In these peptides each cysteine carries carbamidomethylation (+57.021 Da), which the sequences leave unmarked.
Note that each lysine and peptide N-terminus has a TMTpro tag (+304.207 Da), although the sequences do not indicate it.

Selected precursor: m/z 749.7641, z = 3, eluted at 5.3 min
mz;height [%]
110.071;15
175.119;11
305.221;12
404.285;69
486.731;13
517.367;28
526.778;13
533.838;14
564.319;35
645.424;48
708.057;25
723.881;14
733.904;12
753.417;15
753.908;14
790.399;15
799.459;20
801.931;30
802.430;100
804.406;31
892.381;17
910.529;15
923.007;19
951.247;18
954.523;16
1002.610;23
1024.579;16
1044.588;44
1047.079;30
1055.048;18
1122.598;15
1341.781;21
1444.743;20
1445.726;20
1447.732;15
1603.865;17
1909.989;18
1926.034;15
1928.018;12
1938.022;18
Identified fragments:
y1+ 175.119
y7+ 804.406
y11++ 753.417
y12++ 801.931
b1+ 404.285
b2+ 517.367
b3+ 645.424
int. PPKGD 799.459
First choice: VLQPPKGDVAAECVR, good, 90%
Mods: only the fixed ones
Theoretical neutral mass: 2246.2702 Da
Precursor error: +0.1 ppm
Species: Homo sapiens

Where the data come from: Biological source: Homo sapiens. Urea lysis, LysC/trypsin digestion, HLB desalting, TMT labelling with a pooled internal standard per batch, high-pH reversed-phase offline fractionation, nano C18 180-min gradient, data-dependent HCD MS/MS on Orbitrap Astral. The sample: run type: fraction series; material: spinal cord tissue; extract: high-pH reversed-phase peptide fraction; fraction: 06. Cleaved with trypsin. The measurements used Orbitrap Astral as the mass spectrometer and HCD for fragmentation.